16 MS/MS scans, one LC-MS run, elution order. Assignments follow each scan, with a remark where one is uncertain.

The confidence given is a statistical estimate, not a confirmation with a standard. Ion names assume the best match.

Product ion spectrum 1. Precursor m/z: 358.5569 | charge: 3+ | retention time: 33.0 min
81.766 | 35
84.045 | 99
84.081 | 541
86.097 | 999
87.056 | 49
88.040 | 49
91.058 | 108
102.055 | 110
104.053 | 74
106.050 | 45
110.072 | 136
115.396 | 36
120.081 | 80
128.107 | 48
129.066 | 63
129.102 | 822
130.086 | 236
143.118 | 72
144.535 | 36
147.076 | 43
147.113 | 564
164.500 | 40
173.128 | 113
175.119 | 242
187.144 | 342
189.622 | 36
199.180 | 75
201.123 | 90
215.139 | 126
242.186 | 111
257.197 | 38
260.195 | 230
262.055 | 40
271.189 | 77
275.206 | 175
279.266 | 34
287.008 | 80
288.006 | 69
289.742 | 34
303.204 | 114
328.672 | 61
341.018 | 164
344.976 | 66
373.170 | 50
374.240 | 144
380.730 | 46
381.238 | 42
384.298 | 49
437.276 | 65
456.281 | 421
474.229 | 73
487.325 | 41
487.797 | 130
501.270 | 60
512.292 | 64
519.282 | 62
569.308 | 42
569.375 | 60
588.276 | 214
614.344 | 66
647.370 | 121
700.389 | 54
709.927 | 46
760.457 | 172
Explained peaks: imm(L/I) 86.097, y1-H2O 129.102, y1 147.113, imm(K-NH3) 84.081, y1-NH3 130.086, y2 275.206, y6 760.457, y8^2 487.797, y5 647.370, a2 173.128, imm(E) 102.055, imm(E-H2O) 84.045, b2 201.123, y7^2 437.276, y4 519.282, y4-H2O 501.270, KED internal 373.170, imm(D) 88.040, y6^2 380.730, y2-H2O 257.197
Top candidate: VTILKEDKK
Reliability: secure
Probably mixed in: SRTENIAGVK [z=3] - y3 303.204, y4 374.240, b4 474.229, y5 487.325, b5 588.276

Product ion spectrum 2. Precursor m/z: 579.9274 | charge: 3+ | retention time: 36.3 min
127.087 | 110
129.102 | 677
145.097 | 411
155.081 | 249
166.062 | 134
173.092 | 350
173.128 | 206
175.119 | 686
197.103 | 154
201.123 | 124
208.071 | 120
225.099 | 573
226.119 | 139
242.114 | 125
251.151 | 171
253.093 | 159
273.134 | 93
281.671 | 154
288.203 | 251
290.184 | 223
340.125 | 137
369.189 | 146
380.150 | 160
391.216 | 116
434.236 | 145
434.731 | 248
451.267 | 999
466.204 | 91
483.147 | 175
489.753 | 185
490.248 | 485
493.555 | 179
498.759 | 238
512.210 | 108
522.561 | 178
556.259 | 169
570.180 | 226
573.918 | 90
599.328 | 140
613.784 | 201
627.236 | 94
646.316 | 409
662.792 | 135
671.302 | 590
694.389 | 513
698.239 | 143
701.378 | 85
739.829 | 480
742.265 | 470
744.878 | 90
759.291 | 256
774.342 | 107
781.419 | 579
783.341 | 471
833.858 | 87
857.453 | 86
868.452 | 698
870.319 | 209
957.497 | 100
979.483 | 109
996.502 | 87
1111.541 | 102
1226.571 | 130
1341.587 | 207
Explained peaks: y3 451.267, y7 868.452, y1 175.119, y11^2 671.302, y6 781.419, SH internal 225.099, y5 694.389, y8-NH3^2 490.248, y12^2 739.829, y13^2 783.341, b7 742.265, a2 145.097, b2 173.092, y2 288.203, b2-H2O 155.081, y7^2 434.731, y8^2 498.759, y4^2 290.184, b8 870.319, y11 1341.587, y10^2 613.784, y8-H2O^2 489.753, y12^3 493.555, HDDD internal 483.147, HD internal 253.093, y4-NH3^2 281.671, SH-CO internal 197.103, y3-NH3 434.236, SHD internal 340.125, y11-NH3^2 662.792, y10 1226.571, b3-H2O 242.114, y6^2 391.216, y8-NH3 979.483, b5 512.210, y13-H2O^2 774.342, y9 1111.541, b6 627.236, parent-H2O^3 573.918, y8 996.502, y14^2 833.858
Top candidate: ATSHDDDQSSDKYIR
Reliability: secure

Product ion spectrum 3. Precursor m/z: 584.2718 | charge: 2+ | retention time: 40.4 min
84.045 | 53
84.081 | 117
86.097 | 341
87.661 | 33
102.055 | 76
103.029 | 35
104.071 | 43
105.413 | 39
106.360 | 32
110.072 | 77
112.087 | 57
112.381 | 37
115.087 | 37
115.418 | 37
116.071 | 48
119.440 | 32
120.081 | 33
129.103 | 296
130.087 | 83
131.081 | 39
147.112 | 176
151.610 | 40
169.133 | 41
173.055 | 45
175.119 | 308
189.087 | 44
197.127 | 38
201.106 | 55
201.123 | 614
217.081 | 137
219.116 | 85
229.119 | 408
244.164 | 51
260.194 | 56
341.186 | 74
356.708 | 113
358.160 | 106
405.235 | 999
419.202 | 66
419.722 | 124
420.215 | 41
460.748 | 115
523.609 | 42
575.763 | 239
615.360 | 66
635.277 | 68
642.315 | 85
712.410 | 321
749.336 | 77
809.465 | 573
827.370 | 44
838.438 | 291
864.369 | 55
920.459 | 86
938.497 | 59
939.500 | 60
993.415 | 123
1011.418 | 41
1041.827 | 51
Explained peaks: y1 175.119, parent-NH3^2 575.763, b9 993.415, y7 749.336, imm(E) 102.055, b5 635.277, b3 419.202, imm(R-NH3) 112.087, y8 864.369, imm(E-H2O) 84.045, y9 1011.418, imm(F) 120.081
Top candidate: RFDSEVSGDR
Reliability: uncertain

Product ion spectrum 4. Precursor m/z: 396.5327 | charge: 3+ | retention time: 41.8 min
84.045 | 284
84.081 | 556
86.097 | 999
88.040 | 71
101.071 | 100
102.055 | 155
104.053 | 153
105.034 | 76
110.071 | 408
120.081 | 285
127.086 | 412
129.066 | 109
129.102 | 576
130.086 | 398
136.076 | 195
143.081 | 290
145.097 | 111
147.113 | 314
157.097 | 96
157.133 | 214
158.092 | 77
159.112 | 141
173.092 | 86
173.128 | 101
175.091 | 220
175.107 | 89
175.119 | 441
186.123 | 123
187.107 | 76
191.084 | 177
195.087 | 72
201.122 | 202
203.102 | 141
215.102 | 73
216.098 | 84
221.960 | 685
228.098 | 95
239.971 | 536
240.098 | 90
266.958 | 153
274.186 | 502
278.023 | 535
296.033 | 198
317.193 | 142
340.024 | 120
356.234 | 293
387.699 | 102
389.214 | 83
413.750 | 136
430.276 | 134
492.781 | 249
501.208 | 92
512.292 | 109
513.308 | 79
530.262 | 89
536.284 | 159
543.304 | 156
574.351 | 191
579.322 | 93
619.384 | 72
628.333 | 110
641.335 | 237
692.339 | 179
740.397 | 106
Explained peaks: y2 274.186, y1 175.119, imm(H) 110.071, imm(E-H2O) 84.045, y5 641.335, a2 175.091, imm(E) 102.055, imm(M) 104.053, y4 512.292, y6 740.397, y1-NH3 158.092
Top candidate: AMGSTVETHVR
Reliability: favoured

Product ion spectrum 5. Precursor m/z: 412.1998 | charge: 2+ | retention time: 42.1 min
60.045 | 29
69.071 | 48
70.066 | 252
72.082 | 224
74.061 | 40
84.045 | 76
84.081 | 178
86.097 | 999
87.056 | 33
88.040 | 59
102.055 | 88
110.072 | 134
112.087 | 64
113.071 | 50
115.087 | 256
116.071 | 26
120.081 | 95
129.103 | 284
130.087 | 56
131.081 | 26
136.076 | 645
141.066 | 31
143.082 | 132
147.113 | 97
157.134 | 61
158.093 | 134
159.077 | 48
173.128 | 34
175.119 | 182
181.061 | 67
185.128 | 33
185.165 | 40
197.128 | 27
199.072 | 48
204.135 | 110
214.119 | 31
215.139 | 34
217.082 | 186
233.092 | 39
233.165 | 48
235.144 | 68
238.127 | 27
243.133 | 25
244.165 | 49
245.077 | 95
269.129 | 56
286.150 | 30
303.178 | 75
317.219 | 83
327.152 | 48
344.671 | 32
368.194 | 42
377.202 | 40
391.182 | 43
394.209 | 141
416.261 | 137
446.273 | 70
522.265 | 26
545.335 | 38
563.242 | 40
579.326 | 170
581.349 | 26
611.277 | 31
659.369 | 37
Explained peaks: no assignments
Top candidate: unidentified

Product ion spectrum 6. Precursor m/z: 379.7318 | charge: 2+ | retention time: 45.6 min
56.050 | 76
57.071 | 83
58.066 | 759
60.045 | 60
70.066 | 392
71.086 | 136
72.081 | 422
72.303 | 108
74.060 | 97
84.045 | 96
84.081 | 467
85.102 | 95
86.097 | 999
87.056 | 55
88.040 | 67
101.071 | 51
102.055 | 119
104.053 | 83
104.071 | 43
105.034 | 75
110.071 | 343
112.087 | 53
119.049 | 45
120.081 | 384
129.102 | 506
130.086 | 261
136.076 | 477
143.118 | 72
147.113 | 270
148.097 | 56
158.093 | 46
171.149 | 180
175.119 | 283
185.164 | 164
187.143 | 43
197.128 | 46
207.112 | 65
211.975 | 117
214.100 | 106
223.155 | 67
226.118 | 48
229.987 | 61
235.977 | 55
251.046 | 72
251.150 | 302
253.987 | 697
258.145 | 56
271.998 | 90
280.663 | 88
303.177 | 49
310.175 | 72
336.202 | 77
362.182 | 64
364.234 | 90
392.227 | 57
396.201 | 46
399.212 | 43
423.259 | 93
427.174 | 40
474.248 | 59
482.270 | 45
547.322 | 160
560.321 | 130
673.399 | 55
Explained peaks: no assignments
Top candidate: none found

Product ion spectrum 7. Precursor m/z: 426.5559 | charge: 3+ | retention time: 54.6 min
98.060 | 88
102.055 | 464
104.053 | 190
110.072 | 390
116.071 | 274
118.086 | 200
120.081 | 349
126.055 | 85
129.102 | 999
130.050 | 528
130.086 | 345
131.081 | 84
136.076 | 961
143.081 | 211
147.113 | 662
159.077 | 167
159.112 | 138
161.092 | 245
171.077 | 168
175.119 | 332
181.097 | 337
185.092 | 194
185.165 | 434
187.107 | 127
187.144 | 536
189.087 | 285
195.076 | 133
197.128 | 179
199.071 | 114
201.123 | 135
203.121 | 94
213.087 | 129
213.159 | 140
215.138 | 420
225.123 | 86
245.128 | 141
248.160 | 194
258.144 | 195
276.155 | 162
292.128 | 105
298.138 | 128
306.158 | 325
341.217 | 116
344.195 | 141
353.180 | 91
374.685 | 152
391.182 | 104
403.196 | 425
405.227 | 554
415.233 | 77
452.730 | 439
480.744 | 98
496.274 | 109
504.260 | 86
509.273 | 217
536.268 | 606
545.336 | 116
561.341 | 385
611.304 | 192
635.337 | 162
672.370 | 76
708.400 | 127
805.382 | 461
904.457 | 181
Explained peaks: no assignments
Top candidate: not identified

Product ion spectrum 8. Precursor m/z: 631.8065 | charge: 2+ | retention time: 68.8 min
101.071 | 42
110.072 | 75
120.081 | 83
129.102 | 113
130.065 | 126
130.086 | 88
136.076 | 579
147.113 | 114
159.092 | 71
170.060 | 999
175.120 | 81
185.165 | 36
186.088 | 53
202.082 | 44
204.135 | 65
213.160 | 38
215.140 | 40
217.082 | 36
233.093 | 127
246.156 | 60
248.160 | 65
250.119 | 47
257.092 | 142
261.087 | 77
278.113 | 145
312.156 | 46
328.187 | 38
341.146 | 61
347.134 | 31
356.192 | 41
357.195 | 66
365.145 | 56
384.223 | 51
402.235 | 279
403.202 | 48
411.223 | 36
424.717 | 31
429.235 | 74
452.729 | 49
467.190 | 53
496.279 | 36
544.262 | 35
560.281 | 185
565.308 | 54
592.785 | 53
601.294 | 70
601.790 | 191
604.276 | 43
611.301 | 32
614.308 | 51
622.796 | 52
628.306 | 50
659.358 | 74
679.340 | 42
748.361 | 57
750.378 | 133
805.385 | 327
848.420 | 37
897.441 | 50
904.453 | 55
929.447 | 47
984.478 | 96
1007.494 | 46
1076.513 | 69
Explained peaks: no assignments
Top candidate: no peptide assigned

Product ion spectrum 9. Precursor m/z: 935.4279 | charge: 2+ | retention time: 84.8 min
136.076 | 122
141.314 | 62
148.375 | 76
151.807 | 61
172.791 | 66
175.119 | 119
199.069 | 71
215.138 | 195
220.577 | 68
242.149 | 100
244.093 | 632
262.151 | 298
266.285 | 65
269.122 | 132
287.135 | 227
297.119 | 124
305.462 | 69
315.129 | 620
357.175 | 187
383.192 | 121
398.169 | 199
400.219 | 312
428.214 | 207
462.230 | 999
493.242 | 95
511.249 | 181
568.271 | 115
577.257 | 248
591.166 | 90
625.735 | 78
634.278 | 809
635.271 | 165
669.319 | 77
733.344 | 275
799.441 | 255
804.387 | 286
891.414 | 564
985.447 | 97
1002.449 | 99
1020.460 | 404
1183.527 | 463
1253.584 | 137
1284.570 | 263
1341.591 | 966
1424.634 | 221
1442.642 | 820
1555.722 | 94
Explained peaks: y12 1341.591, y11-NH3^2 634.278, ALSQ internal 400.219, y2 262.151, b7 733.344, y11 1284.570, b5-H2O 511.249, b4-H2O 383.192, y1 175.119, b6-H2O 568.271
Top candidate: EALSQGFEM[+15.9949]KDMGPASR
Reliability: uncertain
Also possible: EALSQGFEMKDM[+15.9949]GPASR - outside chance

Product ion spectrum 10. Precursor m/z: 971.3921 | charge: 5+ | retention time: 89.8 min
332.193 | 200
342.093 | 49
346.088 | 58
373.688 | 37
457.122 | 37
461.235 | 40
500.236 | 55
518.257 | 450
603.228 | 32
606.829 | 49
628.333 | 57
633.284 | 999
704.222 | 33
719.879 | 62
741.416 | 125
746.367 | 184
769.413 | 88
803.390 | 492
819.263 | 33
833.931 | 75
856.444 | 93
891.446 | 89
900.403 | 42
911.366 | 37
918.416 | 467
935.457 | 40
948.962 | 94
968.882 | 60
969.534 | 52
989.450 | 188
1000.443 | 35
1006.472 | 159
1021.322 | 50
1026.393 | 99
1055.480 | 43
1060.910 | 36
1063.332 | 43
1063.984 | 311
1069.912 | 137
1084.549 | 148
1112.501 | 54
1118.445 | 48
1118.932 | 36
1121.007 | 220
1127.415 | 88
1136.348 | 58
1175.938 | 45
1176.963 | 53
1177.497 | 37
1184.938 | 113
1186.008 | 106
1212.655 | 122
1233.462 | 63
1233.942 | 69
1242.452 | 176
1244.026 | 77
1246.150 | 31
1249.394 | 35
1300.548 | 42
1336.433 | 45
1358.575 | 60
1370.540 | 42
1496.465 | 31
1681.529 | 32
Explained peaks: no assignments
Top candidate: no peptide assigned

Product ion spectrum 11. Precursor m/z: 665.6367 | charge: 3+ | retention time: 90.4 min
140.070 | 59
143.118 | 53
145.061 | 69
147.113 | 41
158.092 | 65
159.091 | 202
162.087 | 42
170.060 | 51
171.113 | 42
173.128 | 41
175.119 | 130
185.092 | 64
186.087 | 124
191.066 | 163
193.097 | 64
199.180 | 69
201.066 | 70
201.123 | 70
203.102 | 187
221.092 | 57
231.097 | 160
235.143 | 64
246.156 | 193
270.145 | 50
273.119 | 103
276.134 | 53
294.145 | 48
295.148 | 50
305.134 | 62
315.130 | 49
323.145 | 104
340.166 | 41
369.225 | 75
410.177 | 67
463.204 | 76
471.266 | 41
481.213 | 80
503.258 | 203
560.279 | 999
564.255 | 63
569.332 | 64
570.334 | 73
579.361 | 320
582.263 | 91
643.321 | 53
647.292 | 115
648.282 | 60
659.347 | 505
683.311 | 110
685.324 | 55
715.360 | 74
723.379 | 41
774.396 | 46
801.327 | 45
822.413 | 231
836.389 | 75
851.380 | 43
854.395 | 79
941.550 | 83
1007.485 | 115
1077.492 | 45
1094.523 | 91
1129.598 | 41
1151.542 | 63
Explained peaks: no assignments
Top candidate: no peptide assigned

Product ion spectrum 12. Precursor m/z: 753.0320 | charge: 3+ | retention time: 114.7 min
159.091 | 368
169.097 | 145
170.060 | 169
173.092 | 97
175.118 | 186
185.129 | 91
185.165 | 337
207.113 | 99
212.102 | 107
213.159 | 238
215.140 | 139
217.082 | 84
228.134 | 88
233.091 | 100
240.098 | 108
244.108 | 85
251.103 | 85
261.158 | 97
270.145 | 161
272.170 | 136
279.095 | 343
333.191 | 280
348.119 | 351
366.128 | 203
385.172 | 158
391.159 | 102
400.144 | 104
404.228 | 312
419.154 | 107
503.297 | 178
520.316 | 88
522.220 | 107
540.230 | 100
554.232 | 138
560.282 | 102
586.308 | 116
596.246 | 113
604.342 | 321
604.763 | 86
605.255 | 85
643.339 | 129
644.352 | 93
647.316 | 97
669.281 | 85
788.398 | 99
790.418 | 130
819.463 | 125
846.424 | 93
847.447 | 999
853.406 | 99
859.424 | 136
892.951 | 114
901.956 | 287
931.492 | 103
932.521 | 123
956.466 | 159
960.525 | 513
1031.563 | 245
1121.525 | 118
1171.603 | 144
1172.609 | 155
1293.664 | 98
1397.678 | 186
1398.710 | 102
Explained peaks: no assignments
Top candidate: no reliable match

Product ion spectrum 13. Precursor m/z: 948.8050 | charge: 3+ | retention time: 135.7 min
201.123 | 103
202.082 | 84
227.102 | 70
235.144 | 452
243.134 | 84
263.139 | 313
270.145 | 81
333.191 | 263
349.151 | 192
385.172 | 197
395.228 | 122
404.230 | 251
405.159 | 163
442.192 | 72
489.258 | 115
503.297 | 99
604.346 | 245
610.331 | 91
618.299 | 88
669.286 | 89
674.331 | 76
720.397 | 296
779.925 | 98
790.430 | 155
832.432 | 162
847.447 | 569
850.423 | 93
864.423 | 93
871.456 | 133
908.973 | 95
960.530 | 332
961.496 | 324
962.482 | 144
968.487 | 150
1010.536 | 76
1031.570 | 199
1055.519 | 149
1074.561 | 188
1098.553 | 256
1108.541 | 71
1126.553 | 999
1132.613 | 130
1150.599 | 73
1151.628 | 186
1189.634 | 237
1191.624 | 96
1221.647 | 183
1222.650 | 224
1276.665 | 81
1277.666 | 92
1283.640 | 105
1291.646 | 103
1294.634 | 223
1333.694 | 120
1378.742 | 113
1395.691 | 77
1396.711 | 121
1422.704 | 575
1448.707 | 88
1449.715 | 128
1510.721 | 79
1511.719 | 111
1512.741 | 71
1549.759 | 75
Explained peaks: no assignments
Top candidate: unknown
Seems to contain ions of: YVLTGRYDSAPATDGSGTALGWTVAWK [z=3] - b2 263.139, y2 333.191, y3 404.230, y4 503.297, y5 604.346, y6 790.430, y7 847.447, y8 960.530, b8 968.487, y9 1031.570, b9 1055.519, b10 1126.553, y10 1132.613, y11 1189.634, y12 1276.665, b12 1294.634, y13 1333.694, b13 1395.691, y14 1448.707, b14 1510.721, y15 1549.759

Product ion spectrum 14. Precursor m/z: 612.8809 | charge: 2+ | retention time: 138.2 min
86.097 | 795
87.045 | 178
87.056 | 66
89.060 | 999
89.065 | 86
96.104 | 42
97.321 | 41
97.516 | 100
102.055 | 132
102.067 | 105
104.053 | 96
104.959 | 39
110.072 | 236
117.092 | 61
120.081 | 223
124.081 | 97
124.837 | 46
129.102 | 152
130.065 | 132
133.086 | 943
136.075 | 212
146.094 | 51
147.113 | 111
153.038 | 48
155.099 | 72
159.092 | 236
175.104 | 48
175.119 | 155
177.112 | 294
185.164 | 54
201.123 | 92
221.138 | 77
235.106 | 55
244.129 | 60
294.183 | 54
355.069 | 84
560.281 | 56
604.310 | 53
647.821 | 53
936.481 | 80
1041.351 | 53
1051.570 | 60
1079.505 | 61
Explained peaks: no assignments
Top candidate: none found

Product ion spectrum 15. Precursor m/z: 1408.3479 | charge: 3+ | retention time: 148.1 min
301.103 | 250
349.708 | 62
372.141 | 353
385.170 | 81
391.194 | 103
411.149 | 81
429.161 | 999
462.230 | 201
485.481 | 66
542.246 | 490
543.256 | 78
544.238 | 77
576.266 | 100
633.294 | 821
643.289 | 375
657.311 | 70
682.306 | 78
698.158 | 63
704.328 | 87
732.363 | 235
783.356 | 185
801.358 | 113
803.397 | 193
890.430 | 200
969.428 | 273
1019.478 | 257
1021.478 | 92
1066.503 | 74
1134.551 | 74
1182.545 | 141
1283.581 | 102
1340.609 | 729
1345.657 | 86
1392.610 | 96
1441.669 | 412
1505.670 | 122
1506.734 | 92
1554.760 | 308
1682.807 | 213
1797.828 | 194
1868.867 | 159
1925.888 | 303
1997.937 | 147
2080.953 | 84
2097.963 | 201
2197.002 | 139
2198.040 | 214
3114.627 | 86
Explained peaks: no assignments
Top candidate: no reliable match

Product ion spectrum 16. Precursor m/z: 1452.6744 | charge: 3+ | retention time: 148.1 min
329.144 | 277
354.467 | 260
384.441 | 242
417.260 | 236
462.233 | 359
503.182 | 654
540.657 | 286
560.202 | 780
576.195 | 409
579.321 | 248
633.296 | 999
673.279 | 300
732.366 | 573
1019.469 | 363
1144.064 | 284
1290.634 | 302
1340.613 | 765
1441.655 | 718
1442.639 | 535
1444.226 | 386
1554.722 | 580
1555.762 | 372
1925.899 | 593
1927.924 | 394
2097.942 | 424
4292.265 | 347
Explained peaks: no assignments
Top candidate: no peptide assigned

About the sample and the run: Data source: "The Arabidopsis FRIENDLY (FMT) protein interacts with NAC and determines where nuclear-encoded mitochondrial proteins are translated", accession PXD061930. Species sampled: Arabidopsis thaliana. Conditions of this sample: material: seedlings; time: 8 days growth, 6 h biotin labelling; medium: liquid medium; extract: streptavidin-purified biotinylated proteins, on-bead trypsin digest. The protein sample was treated with trypsin for digestion. MS/MS acquired on Q Exactive Plus.